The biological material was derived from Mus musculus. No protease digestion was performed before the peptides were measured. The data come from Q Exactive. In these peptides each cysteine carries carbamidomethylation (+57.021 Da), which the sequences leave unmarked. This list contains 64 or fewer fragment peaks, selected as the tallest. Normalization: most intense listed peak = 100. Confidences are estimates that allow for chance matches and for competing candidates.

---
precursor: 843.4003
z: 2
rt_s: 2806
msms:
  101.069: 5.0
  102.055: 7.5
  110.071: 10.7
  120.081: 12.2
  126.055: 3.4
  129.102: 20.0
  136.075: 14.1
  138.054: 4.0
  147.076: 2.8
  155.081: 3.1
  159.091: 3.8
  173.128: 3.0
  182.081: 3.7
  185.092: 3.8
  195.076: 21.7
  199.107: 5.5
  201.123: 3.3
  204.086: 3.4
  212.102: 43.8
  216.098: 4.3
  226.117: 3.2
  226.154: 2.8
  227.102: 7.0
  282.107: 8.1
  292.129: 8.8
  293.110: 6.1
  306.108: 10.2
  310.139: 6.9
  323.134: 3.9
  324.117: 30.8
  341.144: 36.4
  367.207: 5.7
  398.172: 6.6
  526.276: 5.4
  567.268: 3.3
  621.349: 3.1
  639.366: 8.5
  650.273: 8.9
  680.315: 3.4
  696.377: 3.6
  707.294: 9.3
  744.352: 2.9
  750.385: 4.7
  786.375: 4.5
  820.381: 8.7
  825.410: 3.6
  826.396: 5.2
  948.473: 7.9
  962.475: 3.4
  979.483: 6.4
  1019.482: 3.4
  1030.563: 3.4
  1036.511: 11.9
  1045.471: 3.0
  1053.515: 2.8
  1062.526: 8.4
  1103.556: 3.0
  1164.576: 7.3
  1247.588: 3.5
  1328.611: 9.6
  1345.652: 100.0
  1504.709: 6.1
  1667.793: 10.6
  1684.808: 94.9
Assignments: 182.081 y1; 310.139 y2; 650.273 y5; 707.294 y6; 820.381 y7; 948.473 y8; 1062.526 y9; 1345.652 y11; 786.375 y13++; 212.102 b2; 341.144 b3; 979.483 b8; 1036.511 b9; 1504.709 b13; 292.129 y2-H2O; 293.110 y2-NH3; 1328.611 y11-NH3; 195.076 b2-NH3; 323.134 b3-H2O; 324.117 b3-NH3; 962.475 b8-NH3; 1019.482 b9-NH3; 680.315 b12-NH3++; 744.352 b13-NH3++; 155.081 int(GP); 199.107 int(PE-CO); 227.102 int(PE); 526.276 int(PWNK); 696.377 int(PWNKLG); 102.055 immonium E; 136.075 immonium Y; 159.091 immonium W
Proposed peptide: NPEPWNKLGPNEQY
Assignment confidence: near certain
Modifications: none; Formula: C76H108N20O24; Calculated monoisotopic mass: 1684.7845 Da; Share of listed intensity explained: 60%; Bonds covered: 10 of 13; Protein's organism: Mus musculus; Order not shown by the fragments: P4-W5, P10-E12